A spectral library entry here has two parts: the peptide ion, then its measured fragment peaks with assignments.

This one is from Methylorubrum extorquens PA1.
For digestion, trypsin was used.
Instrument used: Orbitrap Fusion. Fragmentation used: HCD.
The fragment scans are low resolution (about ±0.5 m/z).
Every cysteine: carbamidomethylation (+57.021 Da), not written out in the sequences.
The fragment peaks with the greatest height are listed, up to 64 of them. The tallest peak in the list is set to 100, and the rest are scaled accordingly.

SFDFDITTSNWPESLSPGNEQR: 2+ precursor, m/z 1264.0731
[175.1,9.7] (y1)
[185.2,9.4]
[207.1,7.0] (a2)
[231.2,5.7]
[303.2,13.3] (y2)
[332.0,5.6] (b3-H2O)
[350.1,28.3] (b3)
[360.1,5.7]
[378.2,8.7]
[404.1,4.9]
[457.1,6.2]
[481.3,5.1]
[490.0,5.3]
[557.3,7.5]
[559.3,5.2]
[560.3,5.8]
[567.3,10.4]
[575.2,5.4]
[603.3,7.4] (y5)
[612.4,7.2] (b5)
[613.4,6.5]
[640.4,7.6]
[647.3,5.5]
[650.2,9.4]
[665.2,12.1]
[680.3,7.0]
[700.3,100.0] (y6)
[701.4,32.6] (y6 M+1)
[708.0,5.5]
[750.5,5.2]
[787.3,62.9] (y7)
[788.5,20.8] (y7 M+1)
[851.2,5.3]
[867.4,8.6]
[900.8,6.1]
[901.7,5.2]
[911.6,5.6]
[966.8,5.8]
[970.7,5.2]
[978.6,4.8]
[987.1,6.7]
[1024.3,6.3]
[1025.6,8.3]
[1048.1,6.6]
[1063.5,8.4]
[1066.0,5.1]
[1110.4,5.5] (b10-H2O)
[1115.0,7.8]
[1133.0,5.3]
[1138.3,4.9]
[1173.5,11.5]
[1213.7,44.6] (y11)
[1214.6,30.2] (y11 M+1)
[1215.6,5.5]
[1220.7,5.6] (y21++)
[1231.5,15.0]
[1255.6,17.5]
[1256.8,5.8]
[1258.0,7.0]
[1314.7,9.0] (b11)
[1315.7,4.8] (b11 M+1)
[1399.7,14.1] (y12)
[1400.7,8.5] (y12 M+1)
[1803.9,6.7]
Match probability: 99%

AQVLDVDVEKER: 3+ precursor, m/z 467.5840
[120.1,6.7]
[129.3,7.4]
[130.0,9.8]
[157.1,6.9] (y1-H2O)
[166.0,15.1]
[175.0,15.5] (y1)
[182.5,8.6]
[183.1,56.4] (b2-NH3)
[185.2,35.8]
[187.1,13.8]
[200.1,100.0] (b2)
[201.1,12.2]
[213.2,16.9]
[215.1,18.9]
[229.1,18.0]
[284.2,5.9]
[299.1,6.3] (b3)
[304.0,9.0] (y2)
[328.2,22.3]
[330.1,10.3]
[330.8,17.8] (y5++ or y8+++)
[353.5,7.1]
[383.4,6.8]
[388.1,27.1] (y6++)
[388.8,9.2]
[427.7,6.5]
[429.2,8.5]
[430.3,5.7]
[432.2,24.9] (y3)
[436.3,7.1]
[437.9,85.4] (y7++)
[443.3,9.2]
[456.3,19.1]
[495.4,55.7] (y8++)
[513.4,5.9]
[529.4,18.4]
[538.6,10.0]
[542.5,8.4]
[543.5,8.8]
[544.4,6.2]
[552.0,74.8] (y9++)
[552.7,7.8]
[553.5,6.7]
[561.3,24.8] (y4)
[569.4,7.1]
[601.4,44.9] (y10++)
[602.0,16.1]
[652.4,7.3]
[654.4,8.0]
[656.7,16.2]
[657.4,17.4]
[660.4,43.0] (y5)
[661.3,6.8] (y5 M+1)
[663.6,5.9]
[698.7,5.4]
[712.5,7.9]
[760.6,10.8]
[769.8,17.4]
[775.4,59.9] (y6)
[776.5,20.0] (y6 M+1)
[777.2,5.8]
[874.6,30.7] (y7)
[989.6,60.9] (y8)
[990.6,23.9] (y8 M+1)
Match probability: 99%